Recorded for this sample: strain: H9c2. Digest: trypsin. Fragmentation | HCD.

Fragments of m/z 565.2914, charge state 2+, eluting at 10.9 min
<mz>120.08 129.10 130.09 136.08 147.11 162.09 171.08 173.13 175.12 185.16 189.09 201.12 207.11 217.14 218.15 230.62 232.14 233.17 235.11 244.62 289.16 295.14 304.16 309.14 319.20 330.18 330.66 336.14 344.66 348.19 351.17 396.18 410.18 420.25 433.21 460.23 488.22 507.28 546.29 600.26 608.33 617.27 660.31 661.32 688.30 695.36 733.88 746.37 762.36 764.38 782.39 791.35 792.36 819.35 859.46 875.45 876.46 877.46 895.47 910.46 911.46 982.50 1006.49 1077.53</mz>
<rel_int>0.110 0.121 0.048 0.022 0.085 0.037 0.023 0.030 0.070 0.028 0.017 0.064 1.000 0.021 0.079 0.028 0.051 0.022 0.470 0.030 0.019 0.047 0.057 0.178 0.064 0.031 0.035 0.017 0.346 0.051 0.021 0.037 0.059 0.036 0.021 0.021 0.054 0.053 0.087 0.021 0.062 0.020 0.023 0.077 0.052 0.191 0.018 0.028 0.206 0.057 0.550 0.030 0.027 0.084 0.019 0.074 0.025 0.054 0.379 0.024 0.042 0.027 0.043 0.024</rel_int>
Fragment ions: [(147.11, "y1+"), (218.15, "y2+"), (319.20, "y3+"), (420.25, "y4+"), (507.28, "y5+"), (608.33, "y6+"), (695.36, "y7+"), (782.39, "y8+"), (895.47, "y9+"), (235.11, "b2+"), (348.19, "b3+"), (129.10, "y1-H2O+"), (130.09, "y1-NH3+"), (201.12, "y2-NH3+"), (764.38, "y8-H2O+"), (877.46, "y9-H2O+"), (207.11, "a2+"), (171.08, "internal-ST-H2O"), (189.09, "internal-ST"), (120.08, "imm(F)")]
First choice: SFLSSTSTTAK
Certainty: almost certain, 99%
Formula: C48H80N12O19
Error: +1.8 ppm
Backbone bonds with an ion: 9 of 10
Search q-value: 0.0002
Neutral mass: 1128.568 Da
Stretches of unproven order: S1-F2